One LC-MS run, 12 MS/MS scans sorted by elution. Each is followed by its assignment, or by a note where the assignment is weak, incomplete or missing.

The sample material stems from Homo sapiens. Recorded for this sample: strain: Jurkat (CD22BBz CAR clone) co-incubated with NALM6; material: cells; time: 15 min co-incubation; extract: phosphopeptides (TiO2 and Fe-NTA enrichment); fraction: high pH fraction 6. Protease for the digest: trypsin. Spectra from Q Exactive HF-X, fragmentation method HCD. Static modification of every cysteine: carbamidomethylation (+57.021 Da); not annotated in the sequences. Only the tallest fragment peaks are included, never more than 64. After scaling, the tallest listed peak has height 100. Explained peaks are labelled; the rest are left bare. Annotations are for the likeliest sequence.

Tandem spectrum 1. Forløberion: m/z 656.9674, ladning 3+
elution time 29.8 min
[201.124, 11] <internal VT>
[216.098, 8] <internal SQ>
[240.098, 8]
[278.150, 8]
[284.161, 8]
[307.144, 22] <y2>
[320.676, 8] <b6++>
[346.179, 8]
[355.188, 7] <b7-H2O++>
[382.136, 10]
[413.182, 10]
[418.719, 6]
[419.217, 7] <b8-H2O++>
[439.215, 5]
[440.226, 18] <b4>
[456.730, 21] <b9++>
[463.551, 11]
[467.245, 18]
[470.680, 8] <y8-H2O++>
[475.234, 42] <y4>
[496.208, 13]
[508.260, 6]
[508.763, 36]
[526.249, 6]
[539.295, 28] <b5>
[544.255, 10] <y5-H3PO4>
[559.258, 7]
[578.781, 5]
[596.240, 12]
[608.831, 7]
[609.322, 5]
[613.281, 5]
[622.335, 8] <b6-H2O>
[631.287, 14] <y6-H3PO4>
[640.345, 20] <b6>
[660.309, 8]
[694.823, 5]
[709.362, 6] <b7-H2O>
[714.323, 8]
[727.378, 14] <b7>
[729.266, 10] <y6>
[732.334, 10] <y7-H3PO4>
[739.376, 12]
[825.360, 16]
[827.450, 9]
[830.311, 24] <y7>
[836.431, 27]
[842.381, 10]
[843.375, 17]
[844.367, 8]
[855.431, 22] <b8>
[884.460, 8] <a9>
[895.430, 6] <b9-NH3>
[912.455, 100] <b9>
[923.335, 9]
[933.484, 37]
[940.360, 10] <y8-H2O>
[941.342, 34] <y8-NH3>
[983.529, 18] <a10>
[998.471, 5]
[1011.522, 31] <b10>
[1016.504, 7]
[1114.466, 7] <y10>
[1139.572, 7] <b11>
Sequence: RGPEVTSQGVQTSS[+79.9663]PACK, highly likely or RGPEVTSQGVQTS[+79.9663]SPACK, less likely
The peaks do not settle the modification site.
PTMs: phosphorylation on S14
Calculated monoisotopic mass: 1967.8772 Da
Protein match: Ataxin-2 (ATXN2, Q99700)
Organism: Homo sapiens
Stretches of unproven order: R1-E4, S13-S14, P15-A16, C17-K18

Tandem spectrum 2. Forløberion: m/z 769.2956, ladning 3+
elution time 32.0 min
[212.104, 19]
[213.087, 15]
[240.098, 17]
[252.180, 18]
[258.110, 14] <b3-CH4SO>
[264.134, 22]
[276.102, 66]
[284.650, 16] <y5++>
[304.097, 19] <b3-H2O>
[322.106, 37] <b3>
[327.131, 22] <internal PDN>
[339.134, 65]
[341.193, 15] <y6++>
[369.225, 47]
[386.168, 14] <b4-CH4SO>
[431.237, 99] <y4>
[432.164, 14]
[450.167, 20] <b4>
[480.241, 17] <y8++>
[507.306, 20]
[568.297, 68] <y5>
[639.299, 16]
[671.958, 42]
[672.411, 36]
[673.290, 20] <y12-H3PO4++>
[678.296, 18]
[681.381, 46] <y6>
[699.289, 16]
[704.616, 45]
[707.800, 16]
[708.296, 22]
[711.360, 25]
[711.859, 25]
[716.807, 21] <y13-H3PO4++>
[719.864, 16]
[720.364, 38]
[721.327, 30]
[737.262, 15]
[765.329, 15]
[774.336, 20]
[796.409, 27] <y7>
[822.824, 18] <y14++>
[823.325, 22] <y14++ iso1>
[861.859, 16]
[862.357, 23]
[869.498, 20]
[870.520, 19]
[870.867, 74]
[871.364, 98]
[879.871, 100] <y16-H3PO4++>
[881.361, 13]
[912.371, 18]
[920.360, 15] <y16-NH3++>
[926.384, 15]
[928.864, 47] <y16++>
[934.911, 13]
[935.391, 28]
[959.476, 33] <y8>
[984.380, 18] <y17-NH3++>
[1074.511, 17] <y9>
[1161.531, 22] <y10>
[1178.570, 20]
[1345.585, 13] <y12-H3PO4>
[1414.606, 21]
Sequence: SSM[+15.9949]QPDNSS[+79.9663]DSDYDLHGAQR, highly likely or SSM[+15.9949]QPDNSSDS[+79.9663]DYDLHGAQR, less likely or SSM[+15.9949]QPDNS[+79.9663]SDSDYDLHGAQR, less likely
The peaks do not settle the modification site.
PTMs: oxidation on M3 and phosphorylation on S9
Calculated monoisotopic mass: 2304.8590 Da
Protein match: T-cell surface glycoprotein CD5 (CD5, P06127)
Organism: Homo sapiens
Stretches of unproven order: S1-M3, P5-D6, N7-D10, G17-R20

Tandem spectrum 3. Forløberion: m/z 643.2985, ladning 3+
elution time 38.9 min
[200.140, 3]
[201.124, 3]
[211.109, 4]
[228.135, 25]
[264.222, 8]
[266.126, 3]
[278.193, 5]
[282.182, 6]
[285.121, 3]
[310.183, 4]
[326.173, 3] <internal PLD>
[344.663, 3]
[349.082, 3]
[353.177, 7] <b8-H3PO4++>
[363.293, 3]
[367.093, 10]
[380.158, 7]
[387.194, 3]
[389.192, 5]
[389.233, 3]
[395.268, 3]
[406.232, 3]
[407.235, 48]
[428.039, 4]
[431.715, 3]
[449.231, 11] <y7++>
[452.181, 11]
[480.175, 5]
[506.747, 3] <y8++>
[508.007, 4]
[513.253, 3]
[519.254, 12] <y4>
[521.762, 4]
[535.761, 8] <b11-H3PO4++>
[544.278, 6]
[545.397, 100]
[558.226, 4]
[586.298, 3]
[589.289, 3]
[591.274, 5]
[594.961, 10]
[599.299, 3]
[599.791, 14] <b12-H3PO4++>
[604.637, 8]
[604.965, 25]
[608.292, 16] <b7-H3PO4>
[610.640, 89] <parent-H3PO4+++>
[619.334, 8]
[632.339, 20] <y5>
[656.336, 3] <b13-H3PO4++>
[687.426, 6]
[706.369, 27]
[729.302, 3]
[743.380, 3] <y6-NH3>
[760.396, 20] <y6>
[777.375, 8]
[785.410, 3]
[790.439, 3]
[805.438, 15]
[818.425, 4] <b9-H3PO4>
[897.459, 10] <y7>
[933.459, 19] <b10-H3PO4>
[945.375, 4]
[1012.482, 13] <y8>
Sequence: GS[+79.9663]RGPGNPLDHQITNER, highly likely
PTMs: phosphorylation on S2
Calculated monoisotopic mass: 1926.8698 Da
Protein match: Melanoma inhibitory activity protein 2 (MIA2, Q96PC5)
Organism: Homo sapiens
Stretches of unproven order: G1-L9, T14-R17

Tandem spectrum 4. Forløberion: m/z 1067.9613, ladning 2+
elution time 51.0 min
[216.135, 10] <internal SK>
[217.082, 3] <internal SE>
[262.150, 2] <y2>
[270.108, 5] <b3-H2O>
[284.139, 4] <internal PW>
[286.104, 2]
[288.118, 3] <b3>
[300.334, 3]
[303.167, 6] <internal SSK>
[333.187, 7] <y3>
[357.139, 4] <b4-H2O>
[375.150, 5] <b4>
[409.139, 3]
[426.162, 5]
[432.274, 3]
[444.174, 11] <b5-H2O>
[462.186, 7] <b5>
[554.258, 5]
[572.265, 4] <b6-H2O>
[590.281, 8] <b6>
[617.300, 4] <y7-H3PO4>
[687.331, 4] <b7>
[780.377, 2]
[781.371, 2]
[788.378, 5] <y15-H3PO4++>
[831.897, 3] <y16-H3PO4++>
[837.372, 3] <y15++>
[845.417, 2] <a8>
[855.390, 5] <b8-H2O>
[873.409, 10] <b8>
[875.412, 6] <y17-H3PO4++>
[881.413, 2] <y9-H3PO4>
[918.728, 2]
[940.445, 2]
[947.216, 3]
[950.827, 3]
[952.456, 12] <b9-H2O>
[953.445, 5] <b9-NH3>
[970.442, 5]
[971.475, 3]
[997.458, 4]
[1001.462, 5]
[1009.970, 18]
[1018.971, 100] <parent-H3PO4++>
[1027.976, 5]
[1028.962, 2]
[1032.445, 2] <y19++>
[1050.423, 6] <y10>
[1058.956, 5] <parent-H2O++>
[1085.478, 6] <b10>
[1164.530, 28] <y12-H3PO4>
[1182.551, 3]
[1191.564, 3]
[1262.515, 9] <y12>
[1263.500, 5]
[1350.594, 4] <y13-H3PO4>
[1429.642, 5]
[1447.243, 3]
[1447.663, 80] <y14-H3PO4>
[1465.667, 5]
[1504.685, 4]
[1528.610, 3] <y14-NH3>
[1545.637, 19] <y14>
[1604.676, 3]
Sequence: ASESSKPWPDATYGTGS[+79.9663]ASR, about even or ASESSKPWPDATYGT[+79.9663]GSASR, less likely or ASESSKPWPDAT[+79.9663]YGTGSASR, less likely
The peaks do not settle the modification site.
Protein match: Thyroid hormone receptor-associated protein 3 (THRAP3, Q9Y2W1)
Organism: Homo sapiens

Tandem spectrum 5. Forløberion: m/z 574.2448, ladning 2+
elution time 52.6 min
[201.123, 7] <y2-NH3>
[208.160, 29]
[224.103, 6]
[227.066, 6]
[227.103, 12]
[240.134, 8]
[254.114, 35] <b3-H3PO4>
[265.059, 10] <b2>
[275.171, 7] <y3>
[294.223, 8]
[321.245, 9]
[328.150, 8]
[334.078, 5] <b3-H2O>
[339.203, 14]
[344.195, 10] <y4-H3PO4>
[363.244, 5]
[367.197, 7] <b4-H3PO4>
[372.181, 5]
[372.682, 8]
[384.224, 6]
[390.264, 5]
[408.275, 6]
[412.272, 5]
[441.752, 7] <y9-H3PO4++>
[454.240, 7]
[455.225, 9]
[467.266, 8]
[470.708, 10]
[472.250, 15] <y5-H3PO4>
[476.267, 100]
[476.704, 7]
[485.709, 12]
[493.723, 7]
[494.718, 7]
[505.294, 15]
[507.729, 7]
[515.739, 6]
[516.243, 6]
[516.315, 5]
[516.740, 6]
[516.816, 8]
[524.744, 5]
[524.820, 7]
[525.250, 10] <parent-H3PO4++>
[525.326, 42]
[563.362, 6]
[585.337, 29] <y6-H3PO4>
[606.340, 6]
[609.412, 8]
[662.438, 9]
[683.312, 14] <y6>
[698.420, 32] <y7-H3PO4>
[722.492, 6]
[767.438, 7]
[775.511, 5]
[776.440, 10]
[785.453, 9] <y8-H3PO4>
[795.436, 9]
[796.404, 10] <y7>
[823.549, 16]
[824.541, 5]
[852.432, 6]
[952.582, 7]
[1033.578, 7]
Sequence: S[+79.9663]PSLLQS[+79.9663]GAK, almost certain
PTMs: phosphorylation on S1 and phosphorylation on S7
Calculated monoisotopic mass: 1146.4723 Da
Protein match: Myb-binding protein 1A (MYBBP1A, Q9BQG0)
Organism: Homo sapiens
Stretches of unproven order: S1-P2, L5-S7, G8-K10

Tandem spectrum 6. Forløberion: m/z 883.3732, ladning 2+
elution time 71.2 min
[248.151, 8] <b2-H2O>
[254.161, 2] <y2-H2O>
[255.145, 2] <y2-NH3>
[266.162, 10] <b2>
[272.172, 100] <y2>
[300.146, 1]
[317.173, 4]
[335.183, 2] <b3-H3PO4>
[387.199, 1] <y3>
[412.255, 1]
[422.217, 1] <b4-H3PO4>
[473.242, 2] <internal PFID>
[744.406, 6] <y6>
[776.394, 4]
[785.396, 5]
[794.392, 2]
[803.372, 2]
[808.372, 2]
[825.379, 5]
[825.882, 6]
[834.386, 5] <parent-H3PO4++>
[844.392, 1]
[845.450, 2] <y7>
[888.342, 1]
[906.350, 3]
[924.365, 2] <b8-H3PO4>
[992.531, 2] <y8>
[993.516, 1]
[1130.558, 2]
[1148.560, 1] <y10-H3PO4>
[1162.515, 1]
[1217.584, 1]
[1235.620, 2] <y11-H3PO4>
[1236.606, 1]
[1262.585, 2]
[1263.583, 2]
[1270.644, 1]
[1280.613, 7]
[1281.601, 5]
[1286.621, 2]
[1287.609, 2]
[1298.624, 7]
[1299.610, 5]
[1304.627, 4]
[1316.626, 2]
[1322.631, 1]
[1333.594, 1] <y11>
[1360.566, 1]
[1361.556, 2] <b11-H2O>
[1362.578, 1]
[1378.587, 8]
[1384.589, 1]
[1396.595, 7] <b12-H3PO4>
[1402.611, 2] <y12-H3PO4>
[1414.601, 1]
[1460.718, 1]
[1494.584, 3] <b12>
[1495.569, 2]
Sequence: HKS[+79.9663]SSS[+79.9663]FTPFIDPR, about even or HKS[+79.9663]SS[+79.9663]SFTPFIDPR, about even
The peaks do not settle the modification site.
Protein match: Mitogen-activated protein kinase kinase kinase kinase 4 (MAP4K4, O95819)
Organism: Homo sapiens

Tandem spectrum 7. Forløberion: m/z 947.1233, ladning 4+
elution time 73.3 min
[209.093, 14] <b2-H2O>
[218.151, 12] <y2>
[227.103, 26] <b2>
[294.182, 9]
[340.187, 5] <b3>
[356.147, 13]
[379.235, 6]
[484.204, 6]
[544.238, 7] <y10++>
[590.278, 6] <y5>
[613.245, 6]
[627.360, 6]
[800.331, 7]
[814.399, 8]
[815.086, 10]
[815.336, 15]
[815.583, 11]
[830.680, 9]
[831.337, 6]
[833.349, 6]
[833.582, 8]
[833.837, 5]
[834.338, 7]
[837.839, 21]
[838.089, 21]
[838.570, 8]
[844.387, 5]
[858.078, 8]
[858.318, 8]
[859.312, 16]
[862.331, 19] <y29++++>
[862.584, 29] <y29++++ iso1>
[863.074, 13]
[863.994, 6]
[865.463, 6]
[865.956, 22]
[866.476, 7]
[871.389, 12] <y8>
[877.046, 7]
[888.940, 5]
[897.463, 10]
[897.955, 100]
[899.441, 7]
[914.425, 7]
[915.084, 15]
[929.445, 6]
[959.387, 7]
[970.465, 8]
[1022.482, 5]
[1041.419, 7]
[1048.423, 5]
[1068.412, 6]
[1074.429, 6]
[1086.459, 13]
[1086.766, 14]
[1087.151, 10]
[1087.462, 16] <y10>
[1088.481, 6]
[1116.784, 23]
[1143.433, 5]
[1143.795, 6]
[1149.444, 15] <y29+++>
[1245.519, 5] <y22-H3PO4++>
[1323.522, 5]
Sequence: EPIPEEQEMDFRPVDEGEECS[+79.9663]DSEGSHNEEAK, about even

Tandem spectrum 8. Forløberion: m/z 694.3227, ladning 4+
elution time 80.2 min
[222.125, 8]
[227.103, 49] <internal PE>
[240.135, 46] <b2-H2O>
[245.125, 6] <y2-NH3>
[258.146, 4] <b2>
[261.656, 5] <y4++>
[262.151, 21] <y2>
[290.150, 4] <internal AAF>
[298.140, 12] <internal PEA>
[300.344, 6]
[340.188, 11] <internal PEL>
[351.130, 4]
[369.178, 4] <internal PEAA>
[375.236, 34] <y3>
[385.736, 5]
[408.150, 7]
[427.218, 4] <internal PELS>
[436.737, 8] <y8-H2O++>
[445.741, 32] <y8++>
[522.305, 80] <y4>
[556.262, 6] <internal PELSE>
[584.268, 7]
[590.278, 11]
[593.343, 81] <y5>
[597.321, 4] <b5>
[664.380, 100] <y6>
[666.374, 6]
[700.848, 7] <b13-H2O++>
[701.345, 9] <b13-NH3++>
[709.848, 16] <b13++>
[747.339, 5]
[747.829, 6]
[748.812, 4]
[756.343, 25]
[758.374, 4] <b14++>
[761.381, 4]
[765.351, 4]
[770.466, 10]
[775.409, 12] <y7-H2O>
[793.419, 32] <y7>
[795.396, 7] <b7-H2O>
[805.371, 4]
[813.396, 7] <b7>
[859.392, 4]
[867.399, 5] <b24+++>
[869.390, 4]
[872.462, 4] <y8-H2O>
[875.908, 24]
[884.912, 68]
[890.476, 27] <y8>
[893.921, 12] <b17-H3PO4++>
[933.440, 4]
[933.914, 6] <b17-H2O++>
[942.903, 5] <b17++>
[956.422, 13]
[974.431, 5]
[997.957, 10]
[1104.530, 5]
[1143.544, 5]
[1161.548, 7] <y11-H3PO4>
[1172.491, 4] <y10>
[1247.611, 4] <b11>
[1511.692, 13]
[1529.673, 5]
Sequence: EKPELSEPSHLNGPSS[+79.9663]DPEAAFLSR, about even or EKPELSEPSHLNGPS[+79.9663]SDPEAAFLSR, about even
The peaks do not settle the modification site.
Protein match: Serine/threonine-protein kinase WNK1 (WNK1, Q9H4A3)
Organism: Homo sapiens

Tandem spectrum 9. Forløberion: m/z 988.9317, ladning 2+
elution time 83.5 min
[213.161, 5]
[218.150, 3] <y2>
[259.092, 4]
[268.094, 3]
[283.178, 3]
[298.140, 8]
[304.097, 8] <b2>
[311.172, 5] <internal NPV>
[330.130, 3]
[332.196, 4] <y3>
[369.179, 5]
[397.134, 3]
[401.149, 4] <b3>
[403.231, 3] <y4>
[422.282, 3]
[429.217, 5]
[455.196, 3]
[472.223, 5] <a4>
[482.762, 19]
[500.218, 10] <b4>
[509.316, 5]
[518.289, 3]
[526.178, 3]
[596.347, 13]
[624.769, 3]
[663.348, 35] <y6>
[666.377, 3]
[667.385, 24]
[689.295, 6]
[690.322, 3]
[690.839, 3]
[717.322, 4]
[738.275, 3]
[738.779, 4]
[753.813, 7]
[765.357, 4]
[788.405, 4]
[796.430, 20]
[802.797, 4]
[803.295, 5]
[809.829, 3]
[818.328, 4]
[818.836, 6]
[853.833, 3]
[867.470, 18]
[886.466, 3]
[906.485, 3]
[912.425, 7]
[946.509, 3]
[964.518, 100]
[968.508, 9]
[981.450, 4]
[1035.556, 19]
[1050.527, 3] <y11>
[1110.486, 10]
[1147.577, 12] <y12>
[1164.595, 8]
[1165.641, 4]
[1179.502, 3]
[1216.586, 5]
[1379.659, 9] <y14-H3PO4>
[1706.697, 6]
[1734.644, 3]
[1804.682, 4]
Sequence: [+42.0106]-M[+15.9949]NPVYS[+79.9663]PGSSGVPYANAK, almost certain
PTMs: acetylation on the N-terminus, oxidation on M1 and phosphorylation on S6
Calculated monoisotopic mass: 1975.8387 Da
Protein match: Myelin-associated neurite-outgrowth inhibitor (FAM168B, A1KXE4)
Organism: Homo sapiens
Stretches of unproven order: M1-N2, Y5-S6, G8-V12, P13-Y14, A17-K18

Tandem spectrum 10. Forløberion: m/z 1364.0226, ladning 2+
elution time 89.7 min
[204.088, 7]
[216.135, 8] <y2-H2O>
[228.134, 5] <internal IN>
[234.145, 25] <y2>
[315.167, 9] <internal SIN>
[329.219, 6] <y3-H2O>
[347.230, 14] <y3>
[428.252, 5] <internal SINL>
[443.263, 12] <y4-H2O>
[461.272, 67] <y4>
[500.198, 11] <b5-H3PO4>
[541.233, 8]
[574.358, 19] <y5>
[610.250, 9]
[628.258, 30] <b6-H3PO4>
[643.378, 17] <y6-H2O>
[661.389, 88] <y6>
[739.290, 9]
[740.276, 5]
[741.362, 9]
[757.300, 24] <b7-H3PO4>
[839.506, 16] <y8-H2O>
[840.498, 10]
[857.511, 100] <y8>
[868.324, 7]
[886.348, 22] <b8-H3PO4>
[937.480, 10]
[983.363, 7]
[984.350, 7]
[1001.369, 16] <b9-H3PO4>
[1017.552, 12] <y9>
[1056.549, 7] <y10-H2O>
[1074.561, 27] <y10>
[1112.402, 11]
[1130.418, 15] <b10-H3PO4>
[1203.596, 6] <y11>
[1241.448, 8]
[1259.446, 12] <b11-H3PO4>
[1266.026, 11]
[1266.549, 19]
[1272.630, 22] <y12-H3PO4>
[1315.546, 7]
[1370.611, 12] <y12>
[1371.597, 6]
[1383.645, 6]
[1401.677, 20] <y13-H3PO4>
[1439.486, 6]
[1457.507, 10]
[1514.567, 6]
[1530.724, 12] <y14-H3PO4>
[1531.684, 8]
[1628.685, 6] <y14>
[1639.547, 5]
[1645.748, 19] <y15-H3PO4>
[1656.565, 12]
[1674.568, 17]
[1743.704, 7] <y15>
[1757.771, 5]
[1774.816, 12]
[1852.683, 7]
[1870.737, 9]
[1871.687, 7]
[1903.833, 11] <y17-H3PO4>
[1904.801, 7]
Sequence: SDIS[+79.9663]DQEEDEES[+79.9663]EGCPVSINLSK, highly likely or S[+79.9663]DISDQEEDEES[+79.9663]EGCPVSINLSK, less likely
The peaks do not settle the modification site.
PTMs: phosphorylation on S4 and phosphorylation on S12
Calculated monoisotopic mass: 2726.0191 Da
Protein match: Pericentriolar material 1 protein (PCM1, Q15154)
Organism: Homo sapiens
Stretches of unproven order: S1-E8, P16-V17, S22-K23

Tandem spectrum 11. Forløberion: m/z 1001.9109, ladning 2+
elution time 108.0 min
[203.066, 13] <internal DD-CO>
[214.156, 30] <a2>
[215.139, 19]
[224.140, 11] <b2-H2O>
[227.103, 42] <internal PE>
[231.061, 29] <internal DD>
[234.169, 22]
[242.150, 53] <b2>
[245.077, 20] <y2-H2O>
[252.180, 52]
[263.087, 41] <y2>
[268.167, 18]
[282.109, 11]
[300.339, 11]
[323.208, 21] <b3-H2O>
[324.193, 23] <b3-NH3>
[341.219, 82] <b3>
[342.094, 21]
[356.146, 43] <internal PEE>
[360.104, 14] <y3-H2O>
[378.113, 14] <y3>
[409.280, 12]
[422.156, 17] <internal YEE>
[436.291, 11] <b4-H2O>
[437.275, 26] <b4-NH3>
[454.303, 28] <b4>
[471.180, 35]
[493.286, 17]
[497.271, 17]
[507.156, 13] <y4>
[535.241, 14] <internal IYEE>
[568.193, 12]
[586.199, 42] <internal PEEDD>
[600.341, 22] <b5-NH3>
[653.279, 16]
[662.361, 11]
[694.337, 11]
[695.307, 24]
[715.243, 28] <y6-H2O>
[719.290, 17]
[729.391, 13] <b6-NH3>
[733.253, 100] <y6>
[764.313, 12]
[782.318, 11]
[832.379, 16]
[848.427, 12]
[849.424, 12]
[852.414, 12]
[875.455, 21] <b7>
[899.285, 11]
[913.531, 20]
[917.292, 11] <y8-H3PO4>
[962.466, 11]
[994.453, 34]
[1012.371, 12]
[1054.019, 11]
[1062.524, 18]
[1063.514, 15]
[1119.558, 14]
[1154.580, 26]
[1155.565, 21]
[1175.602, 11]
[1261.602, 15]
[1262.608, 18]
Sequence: QLVIYEEIS[+79.9663]DPEEDDE, almost certain
PTMs: phosphorylation on S9
Calculated monoisotopic mass: 2001.7980 Da
Stretches of unproven order: Q1-L2, Y5-E7, I8-D10, P11-E12, D15-E16

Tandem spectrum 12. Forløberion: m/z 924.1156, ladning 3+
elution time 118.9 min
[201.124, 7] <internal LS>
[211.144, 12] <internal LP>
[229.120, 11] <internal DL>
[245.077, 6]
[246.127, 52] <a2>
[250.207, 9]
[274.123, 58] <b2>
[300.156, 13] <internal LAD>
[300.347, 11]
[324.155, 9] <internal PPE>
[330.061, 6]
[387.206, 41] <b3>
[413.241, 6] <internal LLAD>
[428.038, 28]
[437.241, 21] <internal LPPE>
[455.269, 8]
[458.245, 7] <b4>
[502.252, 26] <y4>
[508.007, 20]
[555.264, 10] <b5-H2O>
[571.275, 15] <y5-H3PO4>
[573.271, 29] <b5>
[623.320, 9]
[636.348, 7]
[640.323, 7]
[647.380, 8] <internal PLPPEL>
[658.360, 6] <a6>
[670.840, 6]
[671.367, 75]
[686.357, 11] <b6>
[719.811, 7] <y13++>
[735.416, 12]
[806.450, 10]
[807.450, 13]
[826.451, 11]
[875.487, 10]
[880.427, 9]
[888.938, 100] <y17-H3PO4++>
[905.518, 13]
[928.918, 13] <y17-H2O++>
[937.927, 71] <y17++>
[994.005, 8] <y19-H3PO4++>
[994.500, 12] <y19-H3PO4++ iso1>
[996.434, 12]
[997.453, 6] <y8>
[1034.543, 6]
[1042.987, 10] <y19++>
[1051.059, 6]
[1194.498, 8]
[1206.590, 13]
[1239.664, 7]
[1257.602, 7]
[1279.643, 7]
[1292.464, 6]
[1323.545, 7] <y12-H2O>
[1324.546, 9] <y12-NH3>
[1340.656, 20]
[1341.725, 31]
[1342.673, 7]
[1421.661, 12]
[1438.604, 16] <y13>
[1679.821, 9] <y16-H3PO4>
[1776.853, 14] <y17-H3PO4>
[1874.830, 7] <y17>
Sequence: CLLADLPLPPELPGGDDLSKS[+79.9663]PEEK, highly likely
PTMs: phosphorylation on S21
Calculated monoisotopic mass: 2769.3184 Da
Protein match: Cyclin-dependent kinase 13 (CDK13, Q14004)
Organism: Homo sapiens
Stretches of unproven order: C1-L2, P7-L8, P9-L12, P13-D17, L18-S21, P22-K25